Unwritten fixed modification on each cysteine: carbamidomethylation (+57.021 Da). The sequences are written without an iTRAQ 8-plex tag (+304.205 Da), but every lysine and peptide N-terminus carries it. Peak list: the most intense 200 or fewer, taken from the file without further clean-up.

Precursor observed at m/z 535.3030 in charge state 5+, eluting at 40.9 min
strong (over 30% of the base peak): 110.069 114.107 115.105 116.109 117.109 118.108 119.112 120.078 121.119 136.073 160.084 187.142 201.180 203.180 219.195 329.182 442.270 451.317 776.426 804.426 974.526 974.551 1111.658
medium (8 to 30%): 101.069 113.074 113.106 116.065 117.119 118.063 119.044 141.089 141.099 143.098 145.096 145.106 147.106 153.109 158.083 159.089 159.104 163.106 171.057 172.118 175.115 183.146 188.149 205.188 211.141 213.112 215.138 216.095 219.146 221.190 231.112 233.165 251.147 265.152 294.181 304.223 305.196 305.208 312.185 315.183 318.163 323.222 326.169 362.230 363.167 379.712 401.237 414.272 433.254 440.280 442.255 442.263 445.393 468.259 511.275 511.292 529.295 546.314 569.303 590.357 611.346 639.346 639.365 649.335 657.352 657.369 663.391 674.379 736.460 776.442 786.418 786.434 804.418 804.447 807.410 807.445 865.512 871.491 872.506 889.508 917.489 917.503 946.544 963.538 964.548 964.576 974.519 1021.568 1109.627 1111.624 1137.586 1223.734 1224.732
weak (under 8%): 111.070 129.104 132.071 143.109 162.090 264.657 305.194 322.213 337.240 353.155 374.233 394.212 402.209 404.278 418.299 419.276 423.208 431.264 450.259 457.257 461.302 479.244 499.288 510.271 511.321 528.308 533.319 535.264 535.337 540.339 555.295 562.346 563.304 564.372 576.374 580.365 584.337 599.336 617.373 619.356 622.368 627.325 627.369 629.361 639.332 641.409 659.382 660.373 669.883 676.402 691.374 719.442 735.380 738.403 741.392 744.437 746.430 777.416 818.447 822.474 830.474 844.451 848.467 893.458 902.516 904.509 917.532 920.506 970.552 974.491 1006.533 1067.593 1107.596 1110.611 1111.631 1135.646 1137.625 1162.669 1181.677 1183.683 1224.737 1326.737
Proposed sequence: HSQFIGYPITLFVEKER, probability 99%
Mods: only the fixed ones
Elemental formula: C111[13C]14H194N30[15N]2O32
Precursor error: -6.0 ppm
Protein match: Heat shock protein HSP 90-alpha (Hsp90aa1, P07901)
Location: 210-226
Order taken from the database: P8-I9, T10-L11, K15-R17
Assignments:
110.069,imm(H)
111.070,imm(H) isotope
113.106,reporter ion
114.107,reporter ion
115.105,reporter ion
116.109,reporter ion
117.109,reporter ion
117.119,reporter ion
118.108,reporter ion
119.112,reporter ion
121.119,reporter ion
136.073,imm(Y)
265.152,b2++
329.182,b3++
363.167,int SQF
394.212,b4-NH3++
414.272,a1
433.254,y4++
442.270,b1
450.259,b5-H2O++
511.292,b2-H2O
529.295,b2
569.303,b7++
629.361,a3
639.346,b3-H2O
657.369,b3
663.391,y8++
674.379,b9++
719.442,y3-NH3
736.460,y3
786.418,b4-H2O
804.426,b4
848.467,y4-NH3
865.512,y4
904.509,b13++
917.503,b5
946.544,y5-H2O
964.576,y5
974.526,b6
1107.596,y16-NH3++
1111.658,y6
1137.586,b7

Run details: Organism: Mus musculus. Experimental condition: material: cultured fibroblast cells; time: 24 h treatment; medium: DMEM with 10% fetal bovine serum; mixed in run: normal NIH-3T3 and Ras-transformed NIH-3T3 cells treated with vehicle (DMSO), geldanamycin, PU-H71 or pochoxime A. For digestion, trypsin was used. The experiment used TripleTOF 5600 as its mass spectrometer.